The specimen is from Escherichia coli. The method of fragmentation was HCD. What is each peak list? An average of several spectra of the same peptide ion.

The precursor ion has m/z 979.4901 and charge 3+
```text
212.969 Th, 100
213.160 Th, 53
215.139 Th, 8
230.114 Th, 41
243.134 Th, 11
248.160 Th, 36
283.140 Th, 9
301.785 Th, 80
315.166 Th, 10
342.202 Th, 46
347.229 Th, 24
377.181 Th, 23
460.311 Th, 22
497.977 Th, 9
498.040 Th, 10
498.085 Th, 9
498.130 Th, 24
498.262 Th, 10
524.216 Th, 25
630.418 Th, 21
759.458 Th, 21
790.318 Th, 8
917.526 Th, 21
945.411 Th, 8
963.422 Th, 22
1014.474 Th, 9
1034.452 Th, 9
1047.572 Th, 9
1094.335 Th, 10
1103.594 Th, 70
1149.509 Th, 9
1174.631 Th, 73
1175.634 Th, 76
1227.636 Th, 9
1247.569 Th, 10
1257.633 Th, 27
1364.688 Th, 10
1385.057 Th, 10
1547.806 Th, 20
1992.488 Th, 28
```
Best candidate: TQFM[Oxidation]GPEGVANVSLSN[Deamidated]IAGESAEGLLVTK (prob. 60%); or TQFM[Oxidation]GPEGVAN[Deamidated]VSLSNIAGESAEGLLVTK (prob. 35%)
The fragments leave the site open.
Source protein: Leu/Ile/Val-binding protein (livJ, P0AD96)
Location: 243-271
Species: Escherichia coli
Peaks accounted for, assuming the first: internal LV 213.160 | b2 230.114 | y2 248.160 | y3 347.229 | b3 377.181 | y4 460.311 | b4 524.216 | y6 630.418 | y7 759.458 | y9 917.526 | b9-H2O 945.411 | b9 963.422 | b10 1034.452 | y11 1103.594 | y12 1174.631 | y12 M+1 1175.634 | b12 1247.569